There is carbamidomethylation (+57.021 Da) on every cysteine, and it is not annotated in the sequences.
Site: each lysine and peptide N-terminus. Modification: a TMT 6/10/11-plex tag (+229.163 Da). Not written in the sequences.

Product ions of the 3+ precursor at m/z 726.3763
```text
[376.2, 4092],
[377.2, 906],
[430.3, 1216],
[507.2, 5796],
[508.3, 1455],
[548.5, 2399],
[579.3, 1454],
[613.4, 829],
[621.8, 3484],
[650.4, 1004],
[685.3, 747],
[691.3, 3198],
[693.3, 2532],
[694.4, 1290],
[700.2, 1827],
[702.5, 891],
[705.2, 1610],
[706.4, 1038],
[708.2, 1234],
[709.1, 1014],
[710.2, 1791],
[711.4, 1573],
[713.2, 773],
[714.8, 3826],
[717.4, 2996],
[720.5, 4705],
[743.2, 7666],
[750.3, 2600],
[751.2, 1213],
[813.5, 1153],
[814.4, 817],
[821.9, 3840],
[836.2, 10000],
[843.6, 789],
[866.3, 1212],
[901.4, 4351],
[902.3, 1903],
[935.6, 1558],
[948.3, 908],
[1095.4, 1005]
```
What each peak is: y1 at 376.2, y2 at 507.2, y3 at 693.3, y4 at 750.3, y6 at 935.6, b2 at 430.3, b7 at 1095.4, b7(2+) at 548.5, b8(2+) at 621.8, b9(2+) at 650.4, b10(2+) at 714.8, b11(2+) at 743.2, b12(2+) at 836.2, b13(2+) at 901.4, parent-H2O(3+) at 720.5, y1 13C at 377.2, y2 13C at 508.3, y3 13C at 694.4, y4 13C at 751.2
Putative peptide: SIPYEEFFGQGWMK - 99%
Modified residues: only the fixed ones | Chemical formula: C98[13C]8H151N19[15N]2O26S | Calculated mass: 2176.1069 Da | Explained intensity: 66% | Bond coverage: 8 of 13 | Precursor neutral mass: 2176.107 Da

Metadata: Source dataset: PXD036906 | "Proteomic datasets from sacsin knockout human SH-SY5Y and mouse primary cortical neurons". The sample is from Mus musculus. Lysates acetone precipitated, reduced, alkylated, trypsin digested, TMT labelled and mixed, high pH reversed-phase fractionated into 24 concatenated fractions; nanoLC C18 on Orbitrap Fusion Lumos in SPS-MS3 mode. The peptides result from digestion with trypsin. Fragmentation type: CID. Expect fragment mass errors of up to 0.5 m/z.